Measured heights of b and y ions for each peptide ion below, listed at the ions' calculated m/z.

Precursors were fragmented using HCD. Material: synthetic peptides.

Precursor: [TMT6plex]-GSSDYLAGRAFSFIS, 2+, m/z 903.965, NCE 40
219.134 <5> (y2),
287.192 <16> (b1),
374.224 <12> (b2),
461.256 <8> (b3),
568.799 <15> (b9++),
576.283 <100> (b4),
604.317 <2> (b10++),
677.851 <5> (b11++),
721.367 <13> (b12++),
739.346 <53> (b5),
794.901 <14> (b13++),
851.444 <8> (b14++),
852.430 <44> (b6),
884.462 <4> (y8),
923.467 <18> (b7),
955.500 <7> (y9),
980.489 <8> (b8),
1068.584 <5> (y10),
1231.647 <28> (y11),
1346.674 <2> (y12),
1433.706 <2> (y13)

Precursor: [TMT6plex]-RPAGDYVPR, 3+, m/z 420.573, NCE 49
175.119 <43> (y1),
193.639 <3> (b1++),
272.172 <35> (y2),
277.684 <2> (b3++),
306.195 <4> (b4++),
363.708 <100> (b5++),
371.240 <8> (y3),
386.271 <6> (b1),
445.240 <2> (b6++),
534.303 <15> (y4),
611.383 <1> (b4),
649.330 <2> (y5),
706.352 <3> (y6),
726.410 <11> (b5),
777.389 <2> (y7),
874.442 <2> (y8)

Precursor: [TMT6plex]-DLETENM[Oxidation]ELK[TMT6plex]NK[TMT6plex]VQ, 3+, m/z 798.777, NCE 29
345.197 <100> (b1),
587.324 <50> (b3),
594.397 <100> (y6++)

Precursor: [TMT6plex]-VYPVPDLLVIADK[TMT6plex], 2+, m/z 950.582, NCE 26
329.239 <59> (b1),
376.276 <66> (y1),
491.303 <15> (y2),
492.302 <100> (b2),
562.340 <16> (y3),
589.355 <4> (b3),
606.874 <4> (y9++),
675.424 <14> (y4),
688.423 <49> (b4),
704.934 <3> (y11++),
774.492 <7> (y5),
786.466 <28> (y12++),
887.576 <5> (y6),
900.503 <20> (b6),
1000.660 <17> (y7),
1115.687 <1> (y8),
1126.671 <4> (b8),
1212.740 <37> (y9),
1225.739 <6> (b9),
1338.823 <6> (b10),
1408.861 <49> (y11),
1409.861 <24> (b11),
1524.887 <23> (b12),
1571.925 <19> (y12)

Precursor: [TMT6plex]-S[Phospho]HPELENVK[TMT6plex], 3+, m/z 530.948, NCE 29
267.617 <3> (b2++),
295.197 <3> (y3++),
316.144 <4> (b3++),
359.718 <1> (y4++),
376.276 <84> (y1),
380.665 <100> (b4++),
397.169 <3> (b1),
416.260 <4> (y5++),
437.207 <47> (b5++),
475.344 <33> (y2),
501.728 <55> (b6++),
529.308 <41> (y7++),
534.227 <17> (b2),
558.750 <41> (b7++),
589.387 <54> (y3),
608.284 <12> (b8++),
718.430 <36> (y4),
760.323 <9> (b4),
831.514 <23> (y5),
873.407 <3> (b5),
960.556 <3> (y6),
1002.450 <2> (b6)